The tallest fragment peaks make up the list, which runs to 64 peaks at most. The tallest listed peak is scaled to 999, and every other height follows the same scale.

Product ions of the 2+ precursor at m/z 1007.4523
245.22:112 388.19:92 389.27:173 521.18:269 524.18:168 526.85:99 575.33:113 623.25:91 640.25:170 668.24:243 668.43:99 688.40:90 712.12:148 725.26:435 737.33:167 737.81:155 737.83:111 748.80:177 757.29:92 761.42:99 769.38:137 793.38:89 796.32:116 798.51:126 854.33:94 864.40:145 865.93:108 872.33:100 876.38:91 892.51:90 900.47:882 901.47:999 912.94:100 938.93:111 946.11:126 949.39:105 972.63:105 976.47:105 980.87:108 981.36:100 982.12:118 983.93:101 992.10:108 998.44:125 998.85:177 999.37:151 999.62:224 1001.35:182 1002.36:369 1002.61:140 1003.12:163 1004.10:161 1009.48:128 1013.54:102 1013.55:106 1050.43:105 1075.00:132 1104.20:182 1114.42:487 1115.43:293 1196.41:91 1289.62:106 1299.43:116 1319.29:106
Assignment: M[+15.9949]EDEFGFEIPDIDAEKL 0.99
PTMs: oxidation on M1
Chemical formula: C89H132N18O33S
Precursor error: -1.2 ppm
Cleavages seen: 9 of 16
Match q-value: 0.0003
Protein's organism: Homo sapiens
Observed mass: 2012.890 Da
Residues whose order the peaks leave open: M1-E4, P10-D11, D13-A14, E15-L17
Assignments: 389.27 (y3), 521.18 (b4), 575.33 (y5), 640.25 (a5), 668.24 (b5), 688.40 (y6), 725.26 (b6), 854.33 (b7-H2O), 872.33 (b7), 900.47 (y8), 998.44 (parent-H2O²⁺), 1001.35 (b8), 1013.55 (y9), 1114.42 (b9), 1115.43 (b9 M+1), 1289.62 (y11)

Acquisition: This sample is of Homo sapiens origin. Sample conditions: material: neural retina; clinical group: healthy (no visual impairment). Protein digestion was performed with chymotrypsin. Analysis was carried out on timsTOF Pro 2. Fragments were measured at unit resolution, so match them within 0.5 m/z.